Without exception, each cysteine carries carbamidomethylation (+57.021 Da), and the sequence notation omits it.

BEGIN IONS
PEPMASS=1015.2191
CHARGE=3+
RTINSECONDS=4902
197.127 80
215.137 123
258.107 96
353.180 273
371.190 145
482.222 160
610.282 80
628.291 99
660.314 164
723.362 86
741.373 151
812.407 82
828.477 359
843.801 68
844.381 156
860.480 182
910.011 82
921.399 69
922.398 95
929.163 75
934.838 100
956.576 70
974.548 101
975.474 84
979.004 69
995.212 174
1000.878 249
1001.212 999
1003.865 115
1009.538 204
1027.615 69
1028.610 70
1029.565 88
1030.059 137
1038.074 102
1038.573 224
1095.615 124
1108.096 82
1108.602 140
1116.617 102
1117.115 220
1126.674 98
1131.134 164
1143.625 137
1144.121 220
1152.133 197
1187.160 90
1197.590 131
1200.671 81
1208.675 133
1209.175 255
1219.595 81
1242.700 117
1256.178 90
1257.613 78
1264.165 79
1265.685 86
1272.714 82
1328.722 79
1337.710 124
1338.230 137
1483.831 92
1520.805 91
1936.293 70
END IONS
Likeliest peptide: ELQEQLAR[Deamidated]QQVHVELDVAKPDLTAALK, probability 99%
Elemental formula: C133H223N37O44
Calculated mass: 3042.6350 Da
Mass error: +0.2 ppm
Cleavages seen: 13 of 26
Source protein: Glial fibrillary acidic protein (GFAP, P14136)
Protein positions: 210-236
Organism: Homo sapiens
Residues whose order the peaks leave open: E1-Q3, H12-V13, E14-D16, P20-K27
Identified fragments: a2+ 215.137; b3-H2O+ 353.180; b3+ 371.190; b4-H2O+ 482.222; b5-H2O+ 610.282; b5+ 628.291; b6-H2O+ 723.362; b6+ 741.373; b7+ 812.407; y8+ 828.477; y16++ 860.480; y17++ 910.011; y9+ 956.576; parent-NH3+++ 1009.538; y10+ 1027.615; y10+ M+1 1028.610; y19-NH3++ 1029.565; y19-NH3++ M+1 1030.059; y19++ 1038.074; y19++ M+1 1038.573; y20-NH3++ 1108.096; y20-NH3++ M+1 1108.602; y20++ 1116.617; y20++ M+1 1117.115; y11+ 1126.674; y21-NH3++ 1143.625; y21-NH3++ M+1 1144.121; y21++ 1152.133; y22++ 1208.675; y22++ M+1 1209.175; y23++ 1272.714; y24-NH3++ 1328.722; y14+ 1483.831

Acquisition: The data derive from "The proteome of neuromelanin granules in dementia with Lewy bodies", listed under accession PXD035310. The origin of the sample is Homo sapiens. Protein cleavage by trypsin. How were the spectra acquired? On Orbitrap Fusion Lumos, using HCD.